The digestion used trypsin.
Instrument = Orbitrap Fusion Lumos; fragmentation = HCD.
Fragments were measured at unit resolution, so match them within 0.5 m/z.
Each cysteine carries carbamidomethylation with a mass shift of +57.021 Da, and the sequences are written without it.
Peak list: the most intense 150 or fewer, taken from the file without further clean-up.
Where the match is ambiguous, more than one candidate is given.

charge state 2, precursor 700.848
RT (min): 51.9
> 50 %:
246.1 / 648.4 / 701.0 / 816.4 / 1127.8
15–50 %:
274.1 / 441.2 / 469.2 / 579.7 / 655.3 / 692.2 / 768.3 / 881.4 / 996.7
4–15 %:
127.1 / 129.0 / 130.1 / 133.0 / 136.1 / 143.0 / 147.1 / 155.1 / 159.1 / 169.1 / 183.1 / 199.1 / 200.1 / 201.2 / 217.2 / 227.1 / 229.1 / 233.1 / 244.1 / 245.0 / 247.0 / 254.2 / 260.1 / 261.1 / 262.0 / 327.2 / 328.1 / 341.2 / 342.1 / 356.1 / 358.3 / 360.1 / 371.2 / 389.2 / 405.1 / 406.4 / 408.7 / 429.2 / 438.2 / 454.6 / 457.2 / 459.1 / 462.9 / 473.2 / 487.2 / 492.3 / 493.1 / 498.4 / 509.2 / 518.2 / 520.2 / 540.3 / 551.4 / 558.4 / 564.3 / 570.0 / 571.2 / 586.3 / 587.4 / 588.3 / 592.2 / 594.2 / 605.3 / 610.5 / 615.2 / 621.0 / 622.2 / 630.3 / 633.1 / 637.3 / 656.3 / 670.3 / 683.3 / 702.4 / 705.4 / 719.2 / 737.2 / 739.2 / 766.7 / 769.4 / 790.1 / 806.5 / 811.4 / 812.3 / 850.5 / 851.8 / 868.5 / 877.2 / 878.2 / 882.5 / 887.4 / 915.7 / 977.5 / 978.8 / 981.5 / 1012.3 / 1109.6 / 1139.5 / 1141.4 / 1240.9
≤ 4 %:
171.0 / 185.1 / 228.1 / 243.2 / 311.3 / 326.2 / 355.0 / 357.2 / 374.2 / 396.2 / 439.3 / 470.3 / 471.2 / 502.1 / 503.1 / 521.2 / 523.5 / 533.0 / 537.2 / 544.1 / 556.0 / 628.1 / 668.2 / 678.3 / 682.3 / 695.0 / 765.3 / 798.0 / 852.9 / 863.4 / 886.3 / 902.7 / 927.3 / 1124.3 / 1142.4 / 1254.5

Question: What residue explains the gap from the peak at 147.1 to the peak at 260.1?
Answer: The step is 113.0; leucine or isoleucine (L/I) has residue mass 113.1 and matches it.

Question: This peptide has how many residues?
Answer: Number of residues: 11.

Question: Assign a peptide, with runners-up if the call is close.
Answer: CLMDLLHEELK
Confidence in the match: almost certain

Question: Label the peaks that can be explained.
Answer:
246.1,a2
996.7,y8
274.1,b2
655.3,y5
441.2,y7 2+
768.3,y6
881.4,y7
260.1,y2
147.1,y1
564.3,y9 2+
520.2,b4
129.0,y1-H2O
518.2,y4
1141.4,b9
328.1,y5 2+
621.0,y10 2+
133.0,a1
405.1,b3
633.1,b5
389.2,y3
882.5,y7 isotope
637.3,y5-H2O
656.3,y5 isotope
769.4,y6 isotope
371.2,y3-H2O
502.1,b4-H2O
1142.4,b9 isotope
1254.5,b10
521.2,b4 isotope

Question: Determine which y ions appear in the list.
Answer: y1, y2, y3, y4, y5, y6, y7, y8, y9 and y10.

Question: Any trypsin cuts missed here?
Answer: Zero.